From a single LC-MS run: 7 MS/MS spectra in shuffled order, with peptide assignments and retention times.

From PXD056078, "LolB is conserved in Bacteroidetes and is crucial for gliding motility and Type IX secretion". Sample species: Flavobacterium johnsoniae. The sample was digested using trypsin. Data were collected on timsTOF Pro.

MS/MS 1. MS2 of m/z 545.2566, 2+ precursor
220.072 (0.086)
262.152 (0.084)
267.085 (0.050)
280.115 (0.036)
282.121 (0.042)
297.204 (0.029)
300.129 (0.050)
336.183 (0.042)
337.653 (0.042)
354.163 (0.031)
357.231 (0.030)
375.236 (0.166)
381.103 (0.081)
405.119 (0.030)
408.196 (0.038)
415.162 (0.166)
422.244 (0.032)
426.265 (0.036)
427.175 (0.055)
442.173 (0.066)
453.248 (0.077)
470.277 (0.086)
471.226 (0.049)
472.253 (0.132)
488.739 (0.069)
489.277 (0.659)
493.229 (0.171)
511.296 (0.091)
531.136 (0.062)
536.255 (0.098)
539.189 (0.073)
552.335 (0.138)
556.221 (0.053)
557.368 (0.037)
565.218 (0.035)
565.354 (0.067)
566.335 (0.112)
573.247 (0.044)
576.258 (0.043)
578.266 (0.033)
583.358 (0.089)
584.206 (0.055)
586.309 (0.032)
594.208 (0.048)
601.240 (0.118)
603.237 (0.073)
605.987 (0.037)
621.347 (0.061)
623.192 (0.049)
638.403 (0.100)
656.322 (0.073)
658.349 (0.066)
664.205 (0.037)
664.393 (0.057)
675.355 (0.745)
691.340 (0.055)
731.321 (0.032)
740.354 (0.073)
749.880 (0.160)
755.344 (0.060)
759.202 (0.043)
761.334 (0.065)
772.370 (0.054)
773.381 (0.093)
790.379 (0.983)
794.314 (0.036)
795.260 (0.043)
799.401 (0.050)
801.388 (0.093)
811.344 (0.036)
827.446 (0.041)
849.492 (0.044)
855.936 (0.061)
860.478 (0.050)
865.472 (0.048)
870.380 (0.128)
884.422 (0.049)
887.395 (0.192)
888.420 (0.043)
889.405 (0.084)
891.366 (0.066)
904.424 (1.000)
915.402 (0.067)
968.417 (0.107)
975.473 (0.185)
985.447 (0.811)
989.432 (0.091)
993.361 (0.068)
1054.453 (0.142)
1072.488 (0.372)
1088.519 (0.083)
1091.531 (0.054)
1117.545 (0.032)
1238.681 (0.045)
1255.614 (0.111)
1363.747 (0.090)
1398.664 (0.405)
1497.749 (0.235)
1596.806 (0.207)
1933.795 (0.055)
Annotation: {"262.15": "y(2)", "282.12": "b(3)-H2O", "300.13": "b(3)", "357.23": "y(3)-H2O", "375.24": "y(3)", "415.16": "b(4)", "472.25": "y(4)-NH3", "489.28": "y(4)", "536.26": "p-H2O++", "573.25": "a(5)", "584.21": "b(5)-NH3", "601.24": "b(5)", "675.36": "y(5)", "772.37": "y(6)-H2O", "790.38": "y(6)", "811.34": "b(7)-NH3", "887.40": "y(7)-NH3", "904.42": "y(7)", "915.40": "b(8)", "975.47": "y(8)"}
Best candidate: NANDWNLSR [firm]
tR = 23.0 min

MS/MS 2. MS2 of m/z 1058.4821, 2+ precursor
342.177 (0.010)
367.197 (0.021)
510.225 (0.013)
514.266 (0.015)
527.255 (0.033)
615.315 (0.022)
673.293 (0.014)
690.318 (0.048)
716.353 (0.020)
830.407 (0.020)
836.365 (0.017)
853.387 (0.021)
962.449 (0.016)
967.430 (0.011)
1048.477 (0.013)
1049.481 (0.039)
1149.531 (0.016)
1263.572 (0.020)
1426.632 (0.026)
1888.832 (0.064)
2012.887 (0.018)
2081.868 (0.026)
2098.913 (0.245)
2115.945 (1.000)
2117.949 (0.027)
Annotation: {"342.18": "b(3)", "367.20": "y(3)", "510.23": "b(5)-NH3", "514.27": "y(4)", "527.26": "b(5)", "615.32": "y(5)", "673.29": "b(6)-NH3", "690.32": "b(6)", "716.35": "y(6)", "830.41": "y(7)", "836.37": "b(7)-NH3", "853.39": "b(7)", "967.43": "b(8)", "1048.48": "y(9)", "1049.48": "p-H2O++", "1149.53": "y(10)", "1263.57": "y(11)", "1426.63": "y(12)", "1888.83": "y(16)", "2115.95": "p"}
Best candidate: NINGQYYNTSMNTTFGYK [firm]
tR = 34.2 min

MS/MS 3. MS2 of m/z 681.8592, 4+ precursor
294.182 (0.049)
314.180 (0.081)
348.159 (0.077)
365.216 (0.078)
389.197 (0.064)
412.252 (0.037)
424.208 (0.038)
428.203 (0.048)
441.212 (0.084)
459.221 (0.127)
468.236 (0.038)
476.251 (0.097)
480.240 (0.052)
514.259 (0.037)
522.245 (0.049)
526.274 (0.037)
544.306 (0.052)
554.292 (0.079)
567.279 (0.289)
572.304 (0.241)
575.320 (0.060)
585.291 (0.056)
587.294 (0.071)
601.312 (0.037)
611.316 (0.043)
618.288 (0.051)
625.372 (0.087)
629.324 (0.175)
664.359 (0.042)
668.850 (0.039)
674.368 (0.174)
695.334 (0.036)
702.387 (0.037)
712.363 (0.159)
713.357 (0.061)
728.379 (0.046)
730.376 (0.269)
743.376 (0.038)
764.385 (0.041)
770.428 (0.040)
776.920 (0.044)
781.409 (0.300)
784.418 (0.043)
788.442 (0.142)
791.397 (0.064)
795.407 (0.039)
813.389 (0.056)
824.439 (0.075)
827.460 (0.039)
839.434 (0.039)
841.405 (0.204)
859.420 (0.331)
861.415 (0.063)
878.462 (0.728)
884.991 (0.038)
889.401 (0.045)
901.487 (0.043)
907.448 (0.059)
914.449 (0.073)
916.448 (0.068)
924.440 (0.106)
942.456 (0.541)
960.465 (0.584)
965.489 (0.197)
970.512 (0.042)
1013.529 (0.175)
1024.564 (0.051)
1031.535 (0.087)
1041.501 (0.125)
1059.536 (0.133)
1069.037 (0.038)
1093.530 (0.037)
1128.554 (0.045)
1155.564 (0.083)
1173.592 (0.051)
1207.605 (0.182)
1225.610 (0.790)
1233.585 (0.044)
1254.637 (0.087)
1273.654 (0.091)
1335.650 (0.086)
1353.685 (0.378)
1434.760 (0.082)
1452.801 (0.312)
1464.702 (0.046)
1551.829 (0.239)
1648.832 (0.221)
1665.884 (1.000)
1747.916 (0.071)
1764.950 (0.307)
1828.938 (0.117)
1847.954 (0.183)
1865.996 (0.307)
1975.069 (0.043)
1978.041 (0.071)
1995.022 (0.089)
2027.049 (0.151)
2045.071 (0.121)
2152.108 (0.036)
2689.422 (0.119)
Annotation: {"294.18": "y(2)", "365.22": "y(3)", "441.21": "b(4)-H2O", "459.22": "b(4)", "476.25": "internal-KPYS", "480.24": "y(4)", "544.31": "a(5)", "554.29": "b(5)-H2O", "567.28": "y(5)", "572.30": "b(5)", "585.29": "internal-PTISDA", "587.29": "b(11)++", "611.32": "b(6)-H2O", "629.32": "b(6)", "668.85": "y(12)-NH3++", "712.36": "b(7)-H2O", "713.36": "b(7)-NH3", "730.38": "b(7)", "764.39": "y(7)-NH3", "781.41": "y(7)", "824.44": "y(15)-H2O++", "841.41": "b(8)-H2O", "859.42": "b(8)", "878.46": "y(8)", "942.46": "b(9)-H2O", "960.47": "b(9)", "965.49": "y(9)", "1031.54": "a(10)", "1041.50": "b(10)-H2O", "1059.54": "b(10)", "1128.55": "y(10)", "1155.56": "b(11)-H2O", "1173.59": "b(11)", "1207.61": "y(11)-H2O", "1225.61": "y(11)", "1254.64": "b(12)-H2O", "1353.69": "y(12)", "1434.76": "y(13)-H2O", "1452.80": "y(13)", "1551.83": "y(14)", "1648.83": "y(15)-NH3", "1665.88": "y(15)", "1747.92": "y(16)-NH3", "1764.95": "y(16)", "1828.94": "b(17)-H2O", "1847.95": "y(17)-H2O", "1866.00": "y(17)", "1978.04": "y(18)-NH3", "1995.02": "y(18)", "2027.05": "b(19)-H2O", "2045.07": "b(19)"}
Best candidate: KNESIGTETVNVVKPYSPTISDAFK [firm]
tR = 37.7 min

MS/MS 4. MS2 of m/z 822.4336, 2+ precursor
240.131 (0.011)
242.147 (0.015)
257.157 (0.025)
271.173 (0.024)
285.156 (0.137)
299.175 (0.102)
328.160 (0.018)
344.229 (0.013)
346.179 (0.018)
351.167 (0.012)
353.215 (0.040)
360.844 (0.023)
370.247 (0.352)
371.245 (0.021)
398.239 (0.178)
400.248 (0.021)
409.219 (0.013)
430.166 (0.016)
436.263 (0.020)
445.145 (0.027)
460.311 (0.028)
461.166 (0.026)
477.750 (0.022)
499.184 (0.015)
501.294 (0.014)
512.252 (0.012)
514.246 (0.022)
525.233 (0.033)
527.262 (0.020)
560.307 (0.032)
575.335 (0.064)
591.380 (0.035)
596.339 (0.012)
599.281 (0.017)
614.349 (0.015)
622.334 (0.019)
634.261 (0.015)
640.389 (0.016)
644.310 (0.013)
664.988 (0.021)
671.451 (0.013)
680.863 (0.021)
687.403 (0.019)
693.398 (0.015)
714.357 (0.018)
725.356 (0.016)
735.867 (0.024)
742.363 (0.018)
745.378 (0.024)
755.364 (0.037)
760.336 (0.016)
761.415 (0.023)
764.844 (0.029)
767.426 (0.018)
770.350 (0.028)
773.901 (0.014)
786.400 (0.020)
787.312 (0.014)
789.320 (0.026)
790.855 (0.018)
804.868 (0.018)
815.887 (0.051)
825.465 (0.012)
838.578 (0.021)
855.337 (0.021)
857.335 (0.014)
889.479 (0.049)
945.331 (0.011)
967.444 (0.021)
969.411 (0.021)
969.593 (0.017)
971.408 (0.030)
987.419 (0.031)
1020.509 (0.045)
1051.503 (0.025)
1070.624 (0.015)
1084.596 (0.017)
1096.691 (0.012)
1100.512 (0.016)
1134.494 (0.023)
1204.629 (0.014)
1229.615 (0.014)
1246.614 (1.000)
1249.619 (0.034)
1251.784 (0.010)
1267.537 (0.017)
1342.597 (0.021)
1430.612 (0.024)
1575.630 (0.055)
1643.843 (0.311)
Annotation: {"242.15": "internal-AGI", "285.16": "b(4)", "398.24": "b(5)", "460.31": "y(4)", "575.34": "y(5)", "735.87": "y(13)-NH3++", "755.36": "b(8)", "761.42": "y(6)", "889.48": "y(7)", "1020.51": "y(8)", "1051.50": "b(10)-H2O", "1246.61": "y(10)", "1643.84": "p"}
Best candidate: VGAGIPEMQWDSILK [firm]
tR = 50.4 min

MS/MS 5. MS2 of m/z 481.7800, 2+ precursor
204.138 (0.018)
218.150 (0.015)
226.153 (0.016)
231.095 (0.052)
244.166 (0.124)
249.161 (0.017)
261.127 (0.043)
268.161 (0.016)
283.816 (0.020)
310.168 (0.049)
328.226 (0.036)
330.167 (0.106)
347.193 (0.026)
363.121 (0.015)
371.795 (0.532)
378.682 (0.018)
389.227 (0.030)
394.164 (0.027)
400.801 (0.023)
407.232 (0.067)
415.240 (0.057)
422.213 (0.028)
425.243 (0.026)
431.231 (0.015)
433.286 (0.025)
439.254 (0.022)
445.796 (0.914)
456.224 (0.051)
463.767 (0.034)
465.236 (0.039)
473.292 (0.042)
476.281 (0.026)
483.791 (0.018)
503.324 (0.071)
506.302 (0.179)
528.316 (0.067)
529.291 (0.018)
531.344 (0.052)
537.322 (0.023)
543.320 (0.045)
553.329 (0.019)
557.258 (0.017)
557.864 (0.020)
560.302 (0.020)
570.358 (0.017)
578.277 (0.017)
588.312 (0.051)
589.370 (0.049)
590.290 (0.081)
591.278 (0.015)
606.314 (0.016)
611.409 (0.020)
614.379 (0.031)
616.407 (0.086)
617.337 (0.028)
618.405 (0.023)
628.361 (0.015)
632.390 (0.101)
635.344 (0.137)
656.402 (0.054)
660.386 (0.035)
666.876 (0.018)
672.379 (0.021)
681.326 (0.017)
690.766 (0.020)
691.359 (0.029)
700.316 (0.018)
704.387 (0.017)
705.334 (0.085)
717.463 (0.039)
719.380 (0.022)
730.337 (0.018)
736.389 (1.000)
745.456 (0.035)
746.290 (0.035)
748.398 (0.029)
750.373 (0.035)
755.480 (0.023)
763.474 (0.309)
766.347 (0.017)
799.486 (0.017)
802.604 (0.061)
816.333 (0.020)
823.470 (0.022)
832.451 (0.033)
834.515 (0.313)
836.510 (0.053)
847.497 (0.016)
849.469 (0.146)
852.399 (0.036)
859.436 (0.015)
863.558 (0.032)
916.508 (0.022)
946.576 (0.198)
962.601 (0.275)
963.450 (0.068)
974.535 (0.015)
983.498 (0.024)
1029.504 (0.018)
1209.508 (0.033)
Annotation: {"244.17": "y(2)", "328.23": "b(3)", "330.17": "internal-TEV", "407.23": "y(3)", "425.24": "y(7)++", "439.25": "b(4)-H2O", "506.30": "y(4)", "617.34": "y(5)-H2O", "635.34": "y(5)", "736.39": "y(6)", "832.45": "y(7)-NH3", "849.47": "y(7)"}
Best candidate: LITEVYPK [firm]
tR = 27.0 min

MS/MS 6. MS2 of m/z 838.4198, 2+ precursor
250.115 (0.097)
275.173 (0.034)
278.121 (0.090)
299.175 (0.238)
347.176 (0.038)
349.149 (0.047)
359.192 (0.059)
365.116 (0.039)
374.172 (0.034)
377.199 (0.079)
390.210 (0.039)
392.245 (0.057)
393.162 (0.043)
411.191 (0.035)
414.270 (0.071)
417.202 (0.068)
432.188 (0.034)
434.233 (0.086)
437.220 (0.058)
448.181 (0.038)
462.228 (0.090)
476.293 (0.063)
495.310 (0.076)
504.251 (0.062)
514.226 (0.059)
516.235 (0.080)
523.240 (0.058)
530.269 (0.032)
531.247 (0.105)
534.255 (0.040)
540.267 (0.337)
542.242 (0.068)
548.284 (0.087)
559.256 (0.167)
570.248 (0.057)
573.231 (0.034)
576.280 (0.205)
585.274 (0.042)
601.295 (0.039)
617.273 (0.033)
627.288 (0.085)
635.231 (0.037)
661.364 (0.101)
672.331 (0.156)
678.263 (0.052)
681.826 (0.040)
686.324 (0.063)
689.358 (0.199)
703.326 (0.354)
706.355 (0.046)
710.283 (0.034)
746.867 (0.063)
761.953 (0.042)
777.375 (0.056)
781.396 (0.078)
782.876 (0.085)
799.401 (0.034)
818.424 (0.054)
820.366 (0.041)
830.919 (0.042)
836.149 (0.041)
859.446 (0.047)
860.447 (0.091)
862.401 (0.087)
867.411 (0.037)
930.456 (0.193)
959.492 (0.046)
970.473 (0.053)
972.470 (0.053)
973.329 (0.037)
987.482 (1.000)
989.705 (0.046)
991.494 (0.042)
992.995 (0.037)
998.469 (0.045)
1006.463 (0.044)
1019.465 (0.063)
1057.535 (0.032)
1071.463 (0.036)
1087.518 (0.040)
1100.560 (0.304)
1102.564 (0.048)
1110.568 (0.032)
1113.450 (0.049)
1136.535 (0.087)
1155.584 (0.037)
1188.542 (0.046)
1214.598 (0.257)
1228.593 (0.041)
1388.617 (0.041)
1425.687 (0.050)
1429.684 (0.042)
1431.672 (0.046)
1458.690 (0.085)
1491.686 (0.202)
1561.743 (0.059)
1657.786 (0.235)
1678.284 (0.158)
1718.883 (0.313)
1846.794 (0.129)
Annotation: {"299.18": "b(3)", "349.15": "internal-ANY", "359.19": "y(3)-H2O", "377.20": "y(3)", "462.23": "b(4)", "523.24": "y(4)-NH3", "540.27": "y(4)", "548.28": "a(5)", "559.26": "b(5)-NH3", "576.28": "b(5)", "661.36": "a(6)", "672.33": "b(6)-NH3", "689.36": "b(6)", "703.33": "y(5)", "799.40": "y(6)-NH3", "930.46": "y(7)", "987.48": "y(8)", "1100.56": "y(9)", "1214.60": "y(10)", "1491.69": "y(12)"}
Best candidate: IANYNLGNLYYETK [firm]
tR = 37.7 min

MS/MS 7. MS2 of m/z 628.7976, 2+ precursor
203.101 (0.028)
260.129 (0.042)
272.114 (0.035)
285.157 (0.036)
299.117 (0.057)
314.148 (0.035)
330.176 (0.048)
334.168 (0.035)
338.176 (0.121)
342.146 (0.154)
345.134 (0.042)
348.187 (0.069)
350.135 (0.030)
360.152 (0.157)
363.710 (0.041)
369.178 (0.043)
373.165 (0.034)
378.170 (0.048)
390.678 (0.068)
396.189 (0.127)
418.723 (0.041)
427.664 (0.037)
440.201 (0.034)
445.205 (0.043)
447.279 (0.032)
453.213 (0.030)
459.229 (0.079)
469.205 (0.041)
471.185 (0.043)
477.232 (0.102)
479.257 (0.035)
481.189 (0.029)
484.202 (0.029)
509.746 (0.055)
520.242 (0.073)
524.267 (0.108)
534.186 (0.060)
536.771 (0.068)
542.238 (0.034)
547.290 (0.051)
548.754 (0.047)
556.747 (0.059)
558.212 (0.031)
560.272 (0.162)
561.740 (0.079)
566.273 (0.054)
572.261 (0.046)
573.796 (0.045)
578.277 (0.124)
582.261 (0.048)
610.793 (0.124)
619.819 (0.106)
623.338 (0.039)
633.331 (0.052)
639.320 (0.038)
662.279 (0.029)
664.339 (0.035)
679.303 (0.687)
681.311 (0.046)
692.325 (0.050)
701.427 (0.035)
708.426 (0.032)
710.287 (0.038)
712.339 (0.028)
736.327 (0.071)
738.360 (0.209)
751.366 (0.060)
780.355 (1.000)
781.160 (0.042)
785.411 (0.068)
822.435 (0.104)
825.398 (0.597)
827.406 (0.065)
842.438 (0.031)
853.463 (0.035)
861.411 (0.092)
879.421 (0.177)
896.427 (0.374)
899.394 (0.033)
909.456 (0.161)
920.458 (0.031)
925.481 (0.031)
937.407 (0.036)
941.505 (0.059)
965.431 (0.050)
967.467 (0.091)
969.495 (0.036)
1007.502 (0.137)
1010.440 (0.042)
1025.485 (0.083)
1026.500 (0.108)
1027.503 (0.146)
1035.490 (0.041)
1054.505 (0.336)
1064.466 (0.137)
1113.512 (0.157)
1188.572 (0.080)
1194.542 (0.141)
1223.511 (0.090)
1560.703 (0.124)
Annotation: {"203.10": "a(2)", "338.18": "y(2)", "360.15": "b(3)-H2O", "378.17": "b(3)", "390.68": "y(6)++", "453.21": "y(3)", "459.23": "b(4)-H2O", "477.23": "b(4)", "560.27": "b(5)-H2O", "578.28": "b(5)", "582.26": "y(4)", "662.28": "y(5)-NH3", "679.30": "y(5)", "780.36": "y(6)", "861.41": "y(7)-H2O", "879.42": "y(7)", "1026.50": "y(8)", "1064.47": "b(9)-H2O"}
Best candidate: ETFVTPEDYR [firm]
tR = 28.7 min